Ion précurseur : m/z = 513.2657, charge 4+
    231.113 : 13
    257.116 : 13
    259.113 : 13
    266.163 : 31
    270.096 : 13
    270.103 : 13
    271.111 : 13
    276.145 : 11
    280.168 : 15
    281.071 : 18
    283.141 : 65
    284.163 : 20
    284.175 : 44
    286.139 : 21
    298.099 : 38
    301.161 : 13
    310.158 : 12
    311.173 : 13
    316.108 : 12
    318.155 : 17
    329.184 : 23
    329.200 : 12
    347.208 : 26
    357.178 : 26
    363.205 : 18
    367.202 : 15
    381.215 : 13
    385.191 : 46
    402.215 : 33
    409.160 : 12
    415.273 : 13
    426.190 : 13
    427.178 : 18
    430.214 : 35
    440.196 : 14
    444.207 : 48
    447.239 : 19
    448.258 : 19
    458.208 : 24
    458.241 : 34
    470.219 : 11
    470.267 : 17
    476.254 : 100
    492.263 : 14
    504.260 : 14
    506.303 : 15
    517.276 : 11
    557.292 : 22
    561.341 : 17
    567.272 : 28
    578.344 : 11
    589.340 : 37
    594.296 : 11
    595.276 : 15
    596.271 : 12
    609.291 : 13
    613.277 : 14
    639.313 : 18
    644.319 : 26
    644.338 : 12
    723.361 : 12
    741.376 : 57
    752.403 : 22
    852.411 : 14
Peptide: FAKEIYPGQFQPSLC[Carbamidomethyl]HK
Estimated probability: 0.99
Calculated monoisotopic mass: 2049.0142 Da
Error: +9.5 ppm
Explained intensity: 50%
Cleavages seen: 9 of 16
Order taken from the database: F1-K3, P7-Q11, H16-K17
Assigned peaks:
266.16  y(2)-H2O+
283.14  internal PGQ
284.18  y(2)+
311.17  internal AKE-H2O
329.18  internal AKE
329.20  b(3)-H2O+
347.21  b(3)+
427.18  y(3)-NH3+
430.21  internal PGQF
444.21  y(3)+
448.26  a(4)+
458.21  internal PSLC[Carbamidomethyl]
458.24  b(4)-H2O+
476.25  b(4)+
557.29  y(4)+
561.34  a(5)+
589.34  b(5)+
644.32  y(5)+
723.36  y(6)-H2O+
741.38  y(6)+
752.40  b(6)+
852.41  y(14)++

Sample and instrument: The material is from Homo sapiens. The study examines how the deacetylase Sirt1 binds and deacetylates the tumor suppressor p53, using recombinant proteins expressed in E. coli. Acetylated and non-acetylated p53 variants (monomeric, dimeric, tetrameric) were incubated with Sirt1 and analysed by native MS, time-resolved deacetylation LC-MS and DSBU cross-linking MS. Conditions of this sample: material: recombinant Sirt1; treatment: DSBU cross-linking; extract: AspN and trypsin digest. The proteins underwent trypsin digestion.